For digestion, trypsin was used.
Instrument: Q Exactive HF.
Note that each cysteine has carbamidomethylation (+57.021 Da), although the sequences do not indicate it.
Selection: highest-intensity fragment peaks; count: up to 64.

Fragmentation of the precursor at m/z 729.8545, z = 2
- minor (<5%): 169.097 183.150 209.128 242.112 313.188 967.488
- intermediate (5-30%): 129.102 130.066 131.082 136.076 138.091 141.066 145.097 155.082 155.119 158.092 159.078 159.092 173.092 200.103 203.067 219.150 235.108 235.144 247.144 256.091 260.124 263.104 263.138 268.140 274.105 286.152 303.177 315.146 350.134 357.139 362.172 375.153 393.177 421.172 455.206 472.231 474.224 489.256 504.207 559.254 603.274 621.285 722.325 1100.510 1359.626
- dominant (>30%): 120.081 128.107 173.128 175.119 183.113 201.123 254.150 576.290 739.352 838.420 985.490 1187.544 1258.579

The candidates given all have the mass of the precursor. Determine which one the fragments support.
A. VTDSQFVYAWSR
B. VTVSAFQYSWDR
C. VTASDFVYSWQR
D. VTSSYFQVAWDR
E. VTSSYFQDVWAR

C
b and y ions matched in the spectrum: 4 for A, 4 for B, 14 for C, 4 for D and 4 for E.

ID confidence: confident
Peak annotations:
y5	739.35
b2-H2O	183.11
y7	985.49
a2	173.13
y6	838.42
imm. F	120.08
y1	175.12
y4	576.29
y10	1258.58
b2	201.12
y9	1187.54
b3-H2O	254.15
imm. Y	136.08
internal TA-CO	145.10
y8	1100.51
y2-NH3	286.15
y3	489.26
internal TA	173.09
internal ASD-H2O	256.09
imm. W	159.09
internal ASD	274.11
internal SDF	350.13
y2	303.18
internal FV-CO	219.15
internal DFV	362.17
internal VY-CO	235.14
internal TASD	375.15
internal DF-CO	235.11
y4-NH3	559.25
y11	1359.63
internal DF	263.10
internal VY	263.14
internal ASDF	421.17
internal TA-H2O	155.08
y5-NH3	722.33
y1-NH3	158.09
b6-H2O	603.27
internal WQ	315.15
internal FV	247.14
y3-NH3	472.23
b6	621.29
internal AS	159.08
internal TAS	260.12
b5	474.22
internal SD	203.07
internal AS-CO	131.08
internal AS-H2O	141.07
internal TAS-H2O	242.11
y7-H2O	967.49